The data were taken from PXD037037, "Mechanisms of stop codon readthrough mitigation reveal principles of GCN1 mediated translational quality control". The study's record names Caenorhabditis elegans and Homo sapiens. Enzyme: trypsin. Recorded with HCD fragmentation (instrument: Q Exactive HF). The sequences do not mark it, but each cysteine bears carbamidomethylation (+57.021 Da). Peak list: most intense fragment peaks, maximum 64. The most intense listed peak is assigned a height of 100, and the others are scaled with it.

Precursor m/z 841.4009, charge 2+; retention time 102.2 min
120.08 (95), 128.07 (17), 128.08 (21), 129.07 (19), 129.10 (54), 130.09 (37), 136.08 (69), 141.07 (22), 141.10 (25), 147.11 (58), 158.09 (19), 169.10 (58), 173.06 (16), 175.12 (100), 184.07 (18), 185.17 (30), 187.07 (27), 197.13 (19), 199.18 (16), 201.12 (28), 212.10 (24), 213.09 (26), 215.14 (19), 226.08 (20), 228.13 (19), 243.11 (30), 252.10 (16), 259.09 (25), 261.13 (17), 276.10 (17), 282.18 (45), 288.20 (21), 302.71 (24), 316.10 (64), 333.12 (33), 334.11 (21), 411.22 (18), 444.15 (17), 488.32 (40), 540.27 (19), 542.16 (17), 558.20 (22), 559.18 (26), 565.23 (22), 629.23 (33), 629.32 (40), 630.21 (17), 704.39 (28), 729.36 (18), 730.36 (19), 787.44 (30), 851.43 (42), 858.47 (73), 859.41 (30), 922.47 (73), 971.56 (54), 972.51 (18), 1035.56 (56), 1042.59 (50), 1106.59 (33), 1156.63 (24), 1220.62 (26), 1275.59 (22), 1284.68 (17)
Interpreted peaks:
- 158.09: y1-NH3
- 175.12: y1
- 187.07: b2
- 288.20: y2
- 316.10: b3-H2O
- 333.12: internal GM(+15.99)Q
- 334.11: b3
- 444.15: b4-H2O
- 488.32: y4
- 558.20: b5-H2O
- 559.18: b5-NH3
- 629.23: b6-H2O
- 630.21: b6-NH3
- 704.39: y6
- 787.44: y7-CH4SO
- 851.43: y7
- 858.47: y8-CH4SO
- 922.47: y8
- 971.56: y9-CH4SO
- 1035.56: y9
- 1042.59: y10-CH4SO
- 1106.59: y10
- 1220.62: y11
Match: EGM(+15.99)QNALAM(+15.99)TDSLLR
Reliability: firm, 99%
Molecular formula: C67H116N20O26S2
Monoisotopic mass: 1680.7811 Da
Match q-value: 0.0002
Protein match: RRM domain-containing protein (pabp-2, Q93233)
Position in protein: 130-144
Species: Caenorhabditis elegans
Order taken from the database: E1-G2, T10-D11, S12-L13